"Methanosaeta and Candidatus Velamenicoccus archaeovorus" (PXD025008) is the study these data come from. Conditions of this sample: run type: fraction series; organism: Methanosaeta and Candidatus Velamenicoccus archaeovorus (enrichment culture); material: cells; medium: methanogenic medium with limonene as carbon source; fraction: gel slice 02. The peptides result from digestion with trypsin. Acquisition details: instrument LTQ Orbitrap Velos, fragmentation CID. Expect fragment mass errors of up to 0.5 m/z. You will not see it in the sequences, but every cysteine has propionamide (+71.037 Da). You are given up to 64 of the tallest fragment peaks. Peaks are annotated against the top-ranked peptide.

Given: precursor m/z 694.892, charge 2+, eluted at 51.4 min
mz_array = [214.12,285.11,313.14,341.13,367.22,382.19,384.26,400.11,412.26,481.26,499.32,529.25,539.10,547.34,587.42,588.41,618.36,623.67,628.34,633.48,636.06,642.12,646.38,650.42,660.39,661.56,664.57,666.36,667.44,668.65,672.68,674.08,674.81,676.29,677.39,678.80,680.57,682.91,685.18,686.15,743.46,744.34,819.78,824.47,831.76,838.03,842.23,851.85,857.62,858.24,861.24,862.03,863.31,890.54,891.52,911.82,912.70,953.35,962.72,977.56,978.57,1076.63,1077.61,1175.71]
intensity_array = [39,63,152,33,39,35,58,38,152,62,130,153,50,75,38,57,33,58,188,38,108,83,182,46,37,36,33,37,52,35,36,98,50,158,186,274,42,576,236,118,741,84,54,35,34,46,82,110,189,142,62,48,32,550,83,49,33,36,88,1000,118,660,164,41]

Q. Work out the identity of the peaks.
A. [(214.12, "b(3)"), (313.14, "b(4)"), (384.26, "a(5)"), (412.26, "b(5)"), (481.26, "b(6)-H2O"), (499.32, "b(6)"), (529.25, "y(5)-H2O"), (547.34, "y(5)"), (588.41, "y(11) 2+"), (618.36, "a(7)"), (628.34, "b(7)-H2O"), (646.38, "y(6) or b(7)"), (743.46, "y(7)"), (744.34, "y(7) M+1"), (824.47, "b(9)-H2O"), (890.54, "y(8)"), (891.52, "y(8) M+1"), (977.56, "y(9)"), (978.57, "y(9) M+1"), (1076.63, "y(10)"), (1077.61, "y(10) M+1"), (1175.71, "y(11)")]

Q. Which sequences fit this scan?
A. AAAVVSFPVSAELK (0.99)

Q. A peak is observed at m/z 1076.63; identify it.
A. The peak at m/z 1076.63 is assigned to y(10), which represents the last 10 residues (VSFPVSAELK), charge 1+.

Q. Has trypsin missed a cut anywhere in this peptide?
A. No site was missed.

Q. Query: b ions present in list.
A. b3, b4, b5 and b6.